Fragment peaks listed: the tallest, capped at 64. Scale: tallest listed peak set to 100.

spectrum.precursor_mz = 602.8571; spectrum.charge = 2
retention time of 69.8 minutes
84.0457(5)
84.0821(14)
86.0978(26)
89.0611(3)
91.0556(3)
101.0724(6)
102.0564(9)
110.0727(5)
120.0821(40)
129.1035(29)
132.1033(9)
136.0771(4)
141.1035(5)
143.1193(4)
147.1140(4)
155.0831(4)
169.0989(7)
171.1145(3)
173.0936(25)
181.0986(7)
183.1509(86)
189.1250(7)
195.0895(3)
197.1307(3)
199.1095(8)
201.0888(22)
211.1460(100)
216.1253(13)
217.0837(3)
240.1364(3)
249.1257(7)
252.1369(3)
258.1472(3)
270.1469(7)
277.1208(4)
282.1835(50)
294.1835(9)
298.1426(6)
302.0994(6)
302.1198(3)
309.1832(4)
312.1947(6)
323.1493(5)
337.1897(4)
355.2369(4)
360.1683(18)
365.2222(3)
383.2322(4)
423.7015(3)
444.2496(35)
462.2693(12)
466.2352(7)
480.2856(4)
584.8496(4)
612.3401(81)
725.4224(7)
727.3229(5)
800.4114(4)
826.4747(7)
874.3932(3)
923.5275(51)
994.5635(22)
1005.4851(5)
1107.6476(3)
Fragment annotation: {"y1 +K": 147.1140, "y4 +PAE": 444.2496, "y6 +PA": 612.3401, "y7 +I": 725.4224, "y8 +T": 826.4747, "y9 +P": 923.5275, "y9 2+": 462.2693, "y10 +A": 994.5635, "y11 +L": 1107.6476, "b2 +PL": 211.1460, "b3 +A": 282.1835, "b5 +PT": 480.2856, "y1-H2O": 129.1035, "y2-H2O": 258.1472, "a2": 183.1509, "AP-CO internal": 141.1035, "AP internal": 169.0989, "PT-CO internal": 171.1145, "AE-CO internal": 173.0936, "PT-H2O internal": 181.0986, "PT internal": 199.1095, "AE internal": 201.0888, "APA internal": 240.1364, "APT-H2O internal": 252.1369, "APT internal": 270.1469, "PTI-H2O internal": 294.1835, "PAE internal": 298.1426, "PTI internal": 312.1947, "PAPA internal": 337.1897, "LAPT internal": 383.2322, "PAPAE internal": 466.2352, "immonium E-H2O": 84.0457, "immonium K-NH3": 84.0821, "immonium L/I": 86.0978, "immonium E": 102.0564}
Matches:
- PLAPTIPAPAEK (prob. 0.99)
Modified residues: none
Chemical formula: C56H93N13O16
Intensity explained: 78%
Backbone bonds with an ion: 8 of 11
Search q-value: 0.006
Taxon: Homo sapiens
Neutral mass: 1203.700 Da

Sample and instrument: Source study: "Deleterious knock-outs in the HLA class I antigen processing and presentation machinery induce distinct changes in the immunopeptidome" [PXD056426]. The sample was obtained from Homo sapiens. Undigested sample; no protease applied. Acquired on Q Exactive HF with HCD.